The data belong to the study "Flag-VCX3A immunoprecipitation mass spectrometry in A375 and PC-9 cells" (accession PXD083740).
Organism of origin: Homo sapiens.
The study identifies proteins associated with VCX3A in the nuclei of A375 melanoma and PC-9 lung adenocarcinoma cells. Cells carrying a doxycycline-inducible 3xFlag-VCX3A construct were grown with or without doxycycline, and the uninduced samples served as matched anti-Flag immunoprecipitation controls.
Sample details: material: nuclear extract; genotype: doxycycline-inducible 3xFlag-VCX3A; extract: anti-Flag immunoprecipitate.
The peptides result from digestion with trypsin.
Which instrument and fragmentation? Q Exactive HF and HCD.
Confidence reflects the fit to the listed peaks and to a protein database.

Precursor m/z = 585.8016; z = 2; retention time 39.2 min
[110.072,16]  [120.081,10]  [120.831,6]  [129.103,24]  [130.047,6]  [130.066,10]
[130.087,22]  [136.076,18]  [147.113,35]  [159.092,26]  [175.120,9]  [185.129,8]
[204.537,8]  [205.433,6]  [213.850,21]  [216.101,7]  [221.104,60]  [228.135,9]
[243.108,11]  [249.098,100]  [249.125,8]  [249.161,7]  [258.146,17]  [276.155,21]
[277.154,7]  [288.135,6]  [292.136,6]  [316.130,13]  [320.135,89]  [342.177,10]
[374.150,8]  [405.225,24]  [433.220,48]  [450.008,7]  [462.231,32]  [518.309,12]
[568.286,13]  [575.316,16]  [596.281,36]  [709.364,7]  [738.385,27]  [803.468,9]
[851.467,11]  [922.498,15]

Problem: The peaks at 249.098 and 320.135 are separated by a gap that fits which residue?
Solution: The gap comes to 71.037. The residue that fits is alanine (A), residue mass 71.037.

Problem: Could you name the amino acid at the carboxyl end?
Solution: K, that is, lysine.

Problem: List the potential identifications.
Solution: (-17.03)-QHALYIWEK
Est. probability: 99%
Other possibilities: none in contention

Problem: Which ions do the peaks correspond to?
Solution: 110.07 -> imm H; 129.10 -> y1-H2O; 130.09 -> y1-NH3; 136.08 -> imm Y; 147.11 -> y1; 159.09 -> imm W; 185.13 -> internal AL; 221.10 -> a2; 249.10 -> b2; 249.16 -> internal LY-CO; 258.15 -> y2-H2O; 276.16 -> y2; 277.15 -> internal LY; 288.14 -> internal WE-CO; 292.14 -> a3; 316.13 -> internal WE; 320.14 -> b3; 405.23 -> a4; 433.22 -> b4; 462.23 -> y3; 568.29 -> a5; 575.32 -> y4; 596.28 -> b5; 709.36 -> b6; 738.39 -> y5; 851.47 -> y6; 922.50 -> y7

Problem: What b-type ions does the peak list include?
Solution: b2, b3, b4, b5 and b6.

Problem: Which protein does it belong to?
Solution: Retinoblastoma-binding protein 5 (RBBP5, Q15291), residues 273 to 281.

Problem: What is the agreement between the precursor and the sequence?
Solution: The error is +1.5 ppm relative to the theoretical m/z of 585.8007.

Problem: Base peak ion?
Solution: For m/z 249.098, the assignment is b2: the first 2 residues (QH), charge 1+.